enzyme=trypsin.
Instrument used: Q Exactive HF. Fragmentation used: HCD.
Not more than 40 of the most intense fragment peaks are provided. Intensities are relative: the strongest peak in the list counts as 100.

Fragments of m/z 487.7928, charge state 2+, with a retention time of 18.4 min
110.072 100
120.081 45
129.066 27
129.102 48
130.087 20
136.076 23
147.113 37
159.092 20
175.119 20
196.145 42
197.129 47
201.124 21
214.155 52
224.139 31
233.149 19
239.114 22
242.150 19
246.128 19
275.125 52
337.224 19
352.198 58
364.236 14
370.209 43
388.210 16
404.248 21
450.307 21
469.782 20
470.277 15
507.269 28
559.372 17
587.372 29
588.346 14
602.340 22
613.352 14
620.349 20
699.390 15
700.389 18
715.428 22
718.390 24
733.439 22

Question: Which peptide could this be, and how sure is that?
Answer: QLLLHHTL
Confidence: high
Alternatives: none close

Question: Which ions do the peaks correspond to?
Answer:
imm H	110.072
a2	214.155
b2-18	224.139
y2	233.149
internal HT	239.114
b2	242.150
internal HH	275.125
b3-18	337.224
y3-18	352.198
internal LLH	364.236
y3	370.209
internal LHH	388.210
b4-18	450.307
y4	507.269
b5-18	587.372
b5-17	588.346
y5-18	602.340
y5	620.349
y6-18	715.428
y6	733.439